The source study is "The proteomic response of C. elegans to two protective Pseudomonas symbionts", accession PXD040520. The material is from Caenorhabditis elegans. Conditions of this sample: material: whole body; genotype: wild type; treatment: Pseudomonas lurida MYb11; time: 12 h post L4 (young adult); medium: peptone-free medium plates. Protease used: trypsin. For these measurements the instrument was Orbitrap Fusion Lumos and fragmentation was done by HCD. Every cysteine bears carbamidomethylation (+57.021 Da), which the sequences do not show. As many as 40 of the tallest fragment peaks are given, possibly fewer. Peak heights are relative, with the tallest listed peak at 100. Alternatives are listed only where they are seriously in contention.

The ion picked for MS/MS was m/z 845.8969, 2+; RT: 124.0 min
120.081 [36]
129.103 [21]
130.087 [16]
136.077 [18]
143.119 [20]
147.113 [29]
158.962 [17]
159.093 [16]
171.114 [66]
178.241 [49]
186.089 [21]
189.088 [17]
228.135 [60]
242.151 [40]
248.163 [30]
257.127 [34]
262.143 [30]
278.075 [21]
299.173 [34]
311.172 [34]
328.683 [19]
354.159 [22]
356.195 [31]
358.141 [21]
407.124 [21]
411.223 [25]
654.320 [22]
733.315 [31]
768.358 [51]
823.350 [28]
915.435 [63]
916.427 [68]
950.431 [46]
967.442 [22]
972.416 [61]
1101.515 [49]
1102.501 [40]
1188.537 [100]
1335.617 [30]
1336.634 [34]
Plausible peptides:
1) VAANFSWFNNEYTK	99%
Mods: none
Elemental formula: C79H107N19O23
Backbone bonds with an ion: 11 of 13
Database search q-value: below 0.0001
Order not shown by the fragments: V1-A2, N10-E11
Annotation:
1188.537,y9
171.114,b2
915.435,y7
768.358,y6
1101.515,y8
242.151,b3
120.081,imm F
257.127,internal AAN
356.195,b4
248.163,y2
1335.617,y10
147.113,y1
411.223,y3
654.320,y5
186.089,internal AN
129.103,y1-H2O
358.141,internal NNE
143.119,a2
136.077,imm Y
159.093,imm W
130.087,y1-NH3